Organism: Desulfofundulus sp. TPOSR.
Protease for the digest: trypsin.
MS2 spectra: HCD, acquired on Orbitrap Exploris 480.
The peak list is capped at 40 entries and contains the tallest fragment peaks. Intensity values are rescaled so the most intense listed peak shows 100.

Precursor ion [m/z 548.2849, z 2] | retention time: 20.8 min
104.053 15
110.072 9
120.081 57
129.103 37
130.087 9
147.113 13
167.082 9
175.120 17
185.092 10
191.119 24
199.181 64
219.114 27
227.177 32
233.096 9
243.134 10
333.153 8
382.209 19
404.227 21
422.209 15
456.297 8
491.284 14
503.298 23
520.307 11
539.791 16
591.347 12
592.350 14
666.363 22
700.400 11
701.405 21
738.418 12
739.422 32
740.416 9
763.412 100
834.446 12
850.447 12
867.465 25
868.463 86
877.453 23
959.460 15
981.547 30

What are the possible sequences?
FANPYVASAR
P(correct): 99%

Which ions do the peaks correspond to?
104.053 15 ?
110.072 9 ?
120.081 57 immonium F
129.103 37 ?
130.087 9 ?
147.113 13 ?
167.082 9 ?
175.120 17 y1
185.092 10 ?
191.119 24 a2
199.181 64 ?
219.114 27 b2
227.177 32 ?
233.096 9 ?
243.134 10 ?
333.153 8 b3
382.209 19 y7(2+)
404.227 21 y4
422.209 15 ?
456.297 8 ?
491.284 14 ?
503.298 23 y5
520.307 11 ?
539.791 16 ?
591.347 12 ?
592.350 14 ?
666.363 22 y6
700.400 11 ?
701.405 21 ?
738.418 12 ?
739.422 32 ?
740.416 9 ?
763.412 100 y7
834.446 12 ?
850.447 12 ?
867.465 25 ?
868.463 86 ?
877.453 23 y8
959.460 15 ?
981.547 30 ?

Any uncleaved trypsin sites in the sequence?
No, none.

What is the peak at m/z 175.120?
Peak at m/z 175.120, assigned y1: the last residue (R), charge 1+.